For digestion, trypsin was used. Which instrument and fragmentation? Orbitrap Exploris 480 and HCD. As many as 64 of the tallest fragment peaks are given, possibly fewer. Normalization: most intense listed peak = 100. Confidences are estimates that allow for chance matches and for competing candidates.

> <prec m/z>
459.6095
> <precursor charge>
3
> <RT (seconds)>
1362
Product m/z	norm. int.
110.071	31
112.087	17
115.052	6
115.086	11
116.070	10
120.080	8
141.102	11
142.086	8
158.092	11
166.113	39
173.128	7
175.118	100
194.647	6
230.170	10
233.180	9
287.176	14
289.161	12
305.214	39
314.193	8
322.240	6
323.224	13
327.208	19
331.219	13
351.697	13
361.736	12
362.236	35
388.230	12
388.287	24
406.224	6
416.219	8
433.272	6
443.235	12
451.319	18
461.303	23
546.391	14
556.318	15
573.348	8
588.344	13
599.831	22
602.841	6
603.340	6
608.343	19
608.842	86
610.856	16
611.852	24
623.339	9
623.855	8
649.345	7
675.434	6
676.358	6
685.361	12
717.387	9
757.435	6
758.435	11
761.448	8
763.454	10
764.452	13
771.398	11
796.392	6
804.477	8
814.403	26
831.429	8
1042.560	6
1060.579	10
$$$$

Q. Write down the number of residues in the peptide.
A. Residue count: 8.

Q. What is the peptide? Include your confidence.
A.
1) LK(+304.21)EEIERR (near certain)

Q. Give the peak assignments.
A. {"imm. R-NH3": 112.087, "y1-NH3": 158.092, "y2^2": 166.113, "y1": 175.118, "y4^2": 287.176, "whole tag": 305.214, "y2-NH3": 314.193, "y2": 331.219, "y5^2": 351.697, "y6^2": 416.219, "y3-NH3": 443.235, "b2": 546.391, "y4-NH3": 556.318, "y4": 573.348, "y7-NH3^2": 623.855, "b3": 675.434, "y5-NH3": 685.361, "b4": 804.477, "y6-NH3": 814.403, "y6": 831.429}

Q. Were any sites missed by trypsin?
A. 2 missed, following K2 and R7.

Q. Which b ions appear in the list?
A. b2, b3 and b4.

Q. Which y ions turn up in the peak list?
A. y1, y2, y4, y5 and y6.